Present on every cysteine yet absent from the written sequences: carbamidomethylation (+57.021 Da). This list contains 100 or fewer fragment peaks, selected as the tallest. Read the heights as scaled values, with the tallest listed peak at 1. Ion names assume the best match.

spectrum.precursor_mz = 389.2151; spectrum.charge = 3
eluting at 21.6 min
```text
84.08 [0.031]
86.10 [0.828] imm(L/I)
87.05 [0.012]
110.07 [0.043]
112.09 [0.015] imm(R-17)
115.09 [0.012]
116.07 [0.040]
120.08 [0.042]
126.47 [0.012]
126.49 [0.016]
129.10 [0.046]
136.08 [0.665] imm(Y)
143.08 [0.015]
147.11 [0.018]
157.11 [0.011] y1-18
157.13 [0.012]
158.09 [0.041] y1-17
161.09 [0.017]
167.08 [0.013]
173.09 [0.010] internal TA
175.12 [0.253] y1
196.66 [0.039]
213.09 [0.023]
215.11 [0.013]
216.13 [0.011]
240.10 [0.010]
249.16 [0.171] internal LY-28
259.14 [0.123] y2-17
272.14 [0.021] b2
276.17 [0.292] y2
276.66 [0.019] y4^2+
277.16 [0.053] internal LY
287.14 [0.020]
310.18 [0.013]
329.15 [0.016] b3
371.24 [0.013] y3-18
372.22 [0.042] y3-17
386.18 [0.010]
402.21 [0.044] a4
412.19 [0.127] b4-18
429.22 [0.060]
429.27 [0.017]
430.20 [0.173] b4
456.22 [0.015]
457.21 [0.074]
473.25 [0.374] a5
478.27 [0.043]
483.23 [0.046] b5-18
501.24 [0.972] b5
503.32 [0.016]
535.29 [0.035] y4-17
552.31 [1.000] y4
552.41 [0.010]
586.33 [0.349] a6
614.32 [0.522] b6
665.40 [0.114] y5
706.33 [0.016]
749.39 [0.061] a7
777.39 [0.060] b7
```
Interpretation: RDGTALYLTR
Estimated probability: 99%
Bonds covered: 8 of 9
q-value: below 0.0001
Protein: arginine--tRNA ligase (SMACR_08028, A0A8S8ZRE2)
Location: 461-470
Organism: Sordaria macrospora
Residues the ladder does not order: R1-D2

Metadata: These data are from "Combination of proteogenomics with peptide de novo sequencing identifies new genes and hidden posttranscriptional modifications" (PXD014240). The sample is from Sordaria macrospora. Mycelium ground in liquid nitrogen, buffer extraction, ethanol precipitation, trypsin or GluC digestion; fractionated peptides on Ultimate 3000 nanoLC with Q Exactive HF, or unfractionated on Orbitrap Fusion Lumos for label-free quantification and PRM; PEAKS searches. Conditions of this sample: strain: R19027 (wild type); genotype: wild type; genome: PRJNA391581; material: mycelium; time: 7 days; medium: BMM liquid medium; method: trypsin digestion, pH 8. Protein digestion was performed with trypsin.